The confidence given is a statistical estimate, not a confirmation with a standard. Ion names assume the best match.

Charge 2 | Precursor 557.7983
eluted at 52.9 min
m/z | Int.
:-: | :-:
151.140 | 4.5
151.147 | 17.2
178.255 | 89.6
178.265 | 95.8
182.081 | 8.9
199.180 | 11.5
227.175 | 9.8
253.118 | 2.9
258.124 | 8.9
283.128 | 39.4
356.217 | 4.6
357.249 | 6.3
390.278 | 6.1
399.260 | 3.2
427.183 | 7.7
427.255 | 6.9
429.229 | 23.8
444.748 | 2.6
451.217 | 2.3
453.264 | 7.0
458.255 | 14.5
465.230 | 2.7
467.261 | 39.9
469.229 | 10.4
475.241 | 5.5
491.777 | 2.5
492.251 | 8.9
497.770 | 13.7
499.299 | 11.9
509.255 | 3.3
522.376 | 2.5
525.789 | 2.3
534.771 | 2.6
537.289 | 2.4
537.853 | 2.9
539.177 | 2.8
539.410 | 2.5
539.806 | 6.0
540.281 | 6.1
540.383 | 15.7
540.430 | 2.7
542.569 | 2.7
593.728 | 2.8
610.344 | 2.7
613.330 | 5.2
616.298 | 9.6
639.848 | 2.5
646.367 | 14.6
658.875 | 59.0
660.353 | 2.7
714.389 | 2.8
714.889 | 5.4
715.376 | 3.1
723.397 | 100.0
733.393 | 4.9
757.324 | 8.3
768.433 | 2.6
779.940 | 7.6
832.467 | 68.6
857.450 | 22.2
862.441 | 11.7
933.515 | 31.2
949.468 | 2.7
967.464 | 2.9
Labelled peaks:
182.081 y1
283.128 y2
469.229 y4
616.298 y5
499.299 b5
646.367 b6
733.393 b7
832.467 b8
933.515 b9
467.261 b9^2
451.217 y4-H2O
458.255 b9-H2O^2
Possible peptides:
#1 ARSAIFSVTY [firm, 99%]
PTMs: none
Formula: C51H79N13O15
Mass error: +0.2 ppm
Matched intensity: 29%
Bond coverage: 5 of 9
Source protein: Dedicator of cytokinesis protein 6 (DOCK6, Q96HP0)
Observed mass: 1113.582 Da

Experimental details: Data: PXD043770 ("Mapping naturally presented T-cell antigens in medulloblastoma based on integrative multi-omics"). Taxonomy: Homo sapiens. Tissue lysed in CHAPS buffer; HLA-I (W6/32) and HLA-II (Tü39/L243) immunoaffinity purification, TFA elution, ultrafiltration; some ZipTip C18 desalted, others direct injection; label-free DDA on Orbitrap Fusion Lumos. The sample: material: brain tumor tissue; clinical group: medulloblastoma; extract: HLA class I immunoprecipitation (W6/32). Protease: none. Tandem mass spectra were obtained on Orbitrap Fusion Lumos by means of CID fragmentation.